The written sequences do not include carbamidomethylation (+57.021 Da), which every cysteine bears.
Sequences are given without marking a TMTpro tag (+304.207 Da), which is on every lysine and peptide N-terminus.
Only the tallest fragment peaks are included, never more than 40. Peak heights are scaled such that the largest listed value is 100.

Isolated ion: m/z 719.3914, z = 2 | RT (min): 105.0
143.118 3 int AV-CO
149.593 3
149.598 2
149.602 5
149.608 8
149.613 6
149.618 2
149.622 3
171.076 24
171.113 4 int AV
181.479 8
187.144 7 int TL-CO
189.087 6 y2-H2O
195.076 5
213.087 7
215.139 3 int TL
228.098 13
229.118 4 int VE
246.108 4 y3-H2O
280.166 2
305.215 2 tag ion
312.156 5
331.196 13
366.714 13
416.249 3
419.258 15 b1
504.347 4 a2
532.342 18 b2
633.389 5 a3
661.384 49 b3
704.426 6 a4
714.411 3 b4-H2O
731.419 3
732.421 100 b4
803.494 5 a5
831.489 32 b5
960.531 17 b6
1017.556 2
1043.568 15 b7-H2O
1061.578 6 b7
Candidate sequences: {"NLEAVETLGST": "99%"}
Modifications: only the fixed ones
Molecular formula: C55[13C]7H105N13[15N]2O23
Calculated mass: 1436.7683 Da
Error: -0.1 ppm
Explained intensity: 71%
Backbone bonds with an ion: 7 of 10
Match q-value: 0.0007
Measured neutral mass: 1436.768 Da
Stretches of unproven order: L8-T11

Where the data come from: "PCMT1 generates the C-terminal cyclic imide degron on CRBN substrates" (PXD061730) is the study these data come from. Species listed for the study: Homo sapiens and Mus musculus. Sample conditions: run type: fraction series; material: hippocampus; tmt channels: wild type and Crbn knockout mice (4 each); fraction: 4. Protease used: trypsin. Fragmentation: HCD; instrument: Orbitrap Eclipse.